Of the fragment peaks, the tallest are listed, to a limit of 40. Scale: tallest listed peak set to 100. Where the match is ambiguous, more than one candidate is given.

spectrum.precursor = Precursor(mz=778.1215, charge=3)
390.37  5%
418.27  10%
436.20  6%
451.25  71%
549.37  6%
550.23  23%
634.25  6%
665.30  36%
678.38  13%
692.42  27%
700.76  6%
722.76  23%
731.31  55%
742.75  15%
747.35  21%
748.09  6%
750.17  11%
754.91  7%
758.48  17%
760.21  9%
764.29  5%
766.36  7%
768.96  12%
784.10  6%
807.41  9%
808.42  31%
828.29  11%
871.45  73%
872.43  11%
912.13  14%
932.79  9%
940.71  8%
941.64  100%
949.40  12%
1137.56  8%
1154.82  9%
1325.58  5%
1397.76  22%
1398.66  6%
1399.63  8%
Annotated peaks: {"451.25": "y1 +K[TMTpro]", "550.23": "y2 +V", "678.38": "y3 +Q", "807.41": "y4 +E", "731.31": "y9^2", "418.27": "b1 +[TMTpro]-I", "758.48": "b4 +VQI", "871.45": "b5 +L", "436.20": "b5^2", "828.29": "b11^2", "941.64": "b13^2 +QV", "1137.56": "b7-17", "390.37": "a1", "872.43": "b5 M+1"}
Peptide call: [TMTpro]-IVQILPWEQNEQVK[TMTpro]
Confidence in the match: 0.99
Calculated monoisotopic mass: 2331.3448 Da
Mass error: -0.9 ppm
Intensity explained: 56%
Cleavages seen: 7 of 13
Taxon: Homo sapiens
Neutral mass: 2331.343 Da

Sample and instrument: The specimen is from Homo sapiens. The peptides come from proteins digested with trypsin. Note that the data were acquired on Orbitrap Fusion Lumos with CID fragmentation. Fragment m/z values are accurate only to about 0.5.